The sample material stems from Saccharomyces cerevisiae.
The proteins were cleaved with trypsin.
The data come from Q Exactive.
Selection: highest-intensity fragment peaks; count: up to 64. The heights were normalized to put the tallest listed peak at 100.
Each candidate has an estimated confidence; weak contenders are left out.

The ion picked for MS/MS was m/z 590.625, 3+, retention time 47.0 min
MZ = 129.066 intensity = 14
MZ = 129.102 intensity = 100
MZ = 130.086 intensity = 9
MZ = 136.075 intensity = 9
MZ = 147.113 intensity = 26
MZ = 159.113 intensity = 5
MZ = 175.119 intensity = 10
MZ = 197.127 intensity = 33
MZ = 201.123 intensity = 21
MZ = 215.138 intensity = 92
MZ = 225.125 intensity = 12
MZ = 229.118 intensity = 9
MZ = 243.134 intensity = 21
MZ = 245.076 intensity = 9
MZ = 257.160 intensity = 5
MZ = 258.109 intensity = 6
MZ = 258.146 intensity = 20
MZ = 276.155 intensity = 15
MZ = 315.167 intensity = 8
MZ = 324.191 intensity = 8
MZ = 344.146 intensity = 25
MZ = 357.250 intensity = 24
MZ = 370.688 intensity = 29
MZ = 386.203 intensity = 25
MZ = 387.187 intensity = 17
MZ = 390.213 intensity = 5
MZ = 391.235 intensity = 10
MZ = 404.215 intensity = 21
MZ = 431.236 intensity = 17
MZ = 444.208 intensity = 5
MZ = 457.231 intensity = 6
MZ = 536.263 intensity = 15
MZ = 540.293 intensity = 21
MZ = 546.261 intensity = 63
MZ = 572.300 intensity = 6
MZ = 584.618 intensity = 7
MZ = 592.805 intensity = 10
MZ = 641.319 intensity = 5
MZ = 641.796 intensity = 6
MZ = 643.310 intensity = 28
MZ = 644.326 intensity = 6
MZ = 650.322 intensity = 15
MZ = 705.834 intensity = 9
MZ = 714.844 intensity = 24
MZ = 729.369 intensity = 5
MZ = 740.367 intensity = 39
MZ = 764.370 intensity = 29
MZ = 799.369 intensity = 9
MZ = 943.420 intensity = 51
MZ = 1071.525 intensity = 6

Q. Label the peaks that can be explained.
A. y1-18 129.10, a2 215.14, y9 943.42, y14(2+) 764.37, y1 147.11, internal-VED 344.15, y3-17 386.20, y13(2+) 714.84, internal-VE-28 201.12, y4 540.29, b2 243.13, y2-17 258.15, y12(2+) 650.32, y10(2+) 536.26, b2-18 225.13, y11(2+) 592.81, y7 799.37, y13-18(2+) 705.83, internal-ED 245.08, internal-VE 229.12, y1-17 130.09, b3-18 324.19, precursor-18(3+) 584.62, internal-IVED 457.23, y12-17(2+) 641.80, y10 1071.53, y12-18(2+) 641.32, y2-18 257.16

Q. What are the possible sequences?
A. EIVEDLKGSSGDHQQK - 99%

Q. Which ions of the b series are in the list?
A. b2.

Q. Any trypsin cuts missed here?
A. The number of missed sites is 1: after K7.

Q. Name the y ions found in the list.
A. y1, y4, y7, y9, y10, y11, y12, y13 and y14.